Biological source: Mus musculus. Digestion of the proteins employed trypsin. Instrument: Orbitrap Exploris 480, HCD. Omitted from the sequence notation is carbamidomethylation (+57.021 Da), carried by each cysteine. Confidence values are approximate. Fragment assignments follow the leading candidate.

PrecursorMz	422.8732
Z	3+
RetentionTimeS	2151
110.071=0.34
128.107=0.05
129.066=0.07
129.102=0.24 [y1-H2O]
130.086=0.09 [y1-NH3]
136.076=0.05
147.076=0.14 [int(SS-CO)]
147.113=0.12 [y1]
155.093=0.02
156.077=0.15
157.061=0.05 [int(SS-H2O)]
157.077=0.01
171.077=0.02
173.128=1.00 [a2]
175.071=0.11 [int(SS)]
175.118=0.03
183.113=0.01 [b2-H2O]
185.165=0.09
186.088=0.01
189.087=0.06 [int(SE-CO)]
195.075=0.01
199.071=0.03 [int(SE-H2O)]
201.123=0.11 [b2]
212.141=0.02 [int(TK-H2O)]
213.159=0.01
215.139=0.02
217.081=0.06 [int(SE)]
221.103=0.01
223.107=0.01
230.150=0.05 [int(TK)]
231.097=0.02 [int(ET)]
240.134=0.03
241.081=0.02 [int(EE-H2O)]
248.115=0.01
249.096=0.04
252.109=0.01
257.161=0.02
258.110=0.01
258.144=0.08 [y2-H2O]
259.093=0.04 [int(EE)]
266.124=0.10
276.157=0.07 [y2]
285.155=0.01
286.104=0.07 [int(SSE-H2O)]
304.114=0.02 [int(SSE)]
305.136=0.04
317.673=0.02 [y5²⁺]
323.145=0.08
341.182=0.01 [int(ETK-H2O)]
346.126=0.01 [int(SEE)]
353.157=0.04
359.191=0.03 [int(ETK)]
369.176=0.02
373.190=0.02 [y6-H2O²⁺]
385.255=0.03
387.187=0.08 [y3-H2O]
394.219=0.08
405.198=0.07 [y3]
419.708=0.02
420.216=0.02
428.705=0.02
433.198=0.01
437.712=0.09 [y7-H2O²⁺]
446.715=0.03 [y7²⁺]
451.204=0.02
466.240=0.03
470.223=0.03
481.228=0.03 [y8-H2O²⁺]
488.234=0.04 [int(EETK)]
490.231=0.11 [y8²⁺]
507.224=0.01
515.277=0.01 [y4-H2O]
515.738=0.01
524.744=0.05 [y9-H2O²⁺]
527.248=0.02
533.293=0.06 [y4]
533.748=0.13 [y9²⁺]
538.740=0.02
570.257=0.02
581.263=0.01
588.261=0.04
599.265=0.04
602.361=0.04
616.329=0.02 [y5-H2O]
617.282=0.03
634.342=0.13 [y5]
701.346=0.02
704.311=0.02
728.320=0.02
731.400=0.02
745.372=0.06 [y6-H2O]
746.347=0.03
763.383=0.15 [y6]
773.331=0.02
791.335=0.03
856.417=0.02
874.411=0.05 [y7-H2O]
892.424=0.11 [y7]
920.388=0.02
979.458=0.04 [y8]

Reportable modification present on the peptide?
The answer is no.

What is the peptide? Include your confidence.
SLSSEETKEEK, high

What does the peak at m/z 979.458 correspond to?
Ion y8 is the peak at m/z 979.458: the last 8 residues (SEETKEEK), charge 1+.

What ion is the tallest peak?
The ion a2 gives the peak at m/z 173.128; it corresponds to the first 2 residues (SL), charge 1+, minus CO.

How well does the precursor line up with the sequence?
Error in ppm: -0.7 (calculated m/z 422.8735).

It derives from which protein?
Steroid receptor RNA activator 1 (Sra1, Q80VJ2), residues 193 to 203.